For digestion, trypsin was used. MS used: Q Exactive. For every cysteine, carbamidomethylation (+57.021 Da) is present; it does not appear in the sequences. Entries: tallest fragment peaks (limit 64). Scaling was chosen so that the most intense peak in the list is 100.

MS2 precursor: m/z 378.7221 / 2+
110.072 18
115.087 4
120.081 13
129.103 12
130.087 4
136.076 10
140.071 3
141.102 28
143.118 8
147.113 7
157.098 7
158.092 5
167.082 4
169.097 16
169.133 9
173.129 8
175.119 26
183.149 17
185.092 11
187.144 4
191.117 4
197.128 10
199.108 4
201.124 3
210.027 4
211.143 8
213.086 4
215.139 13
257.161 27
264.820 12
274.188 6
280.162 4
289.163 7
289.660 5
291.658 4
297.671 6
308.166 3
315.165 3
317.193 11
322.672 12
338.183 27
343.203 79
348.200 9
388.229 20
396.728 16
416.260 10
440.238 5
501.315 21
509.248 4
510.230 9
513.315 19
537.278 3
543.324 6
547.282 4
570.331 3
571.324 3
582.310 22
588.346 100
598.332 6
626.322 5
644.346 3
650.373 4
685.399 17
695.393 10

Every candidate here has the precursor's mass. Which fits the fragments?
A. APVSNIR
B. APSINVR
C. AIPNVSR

(B)

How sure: firm
Peak identities: 588.346 -> y5, 343.203 -> y6(2+), 141.102 -> a2, 257.161 -> y2-NH3, 175.119 -> y1, 501.315 -> y4, 388.229 -> y3, 685.399 -> y6, 169.097 -> b2, 185.092 -> int(PS), 173.129 -> int(SI-CO), 157.098 -> int(PS-CO), 274.188 -> y2, 158.092 -> y1-NH3, 167.082 -> int(PS-H2O), 571.324 -> y5-NH3, 201.124 -> int(SI), 315.165 -> int(SIN), 570.331 -> y5-H2O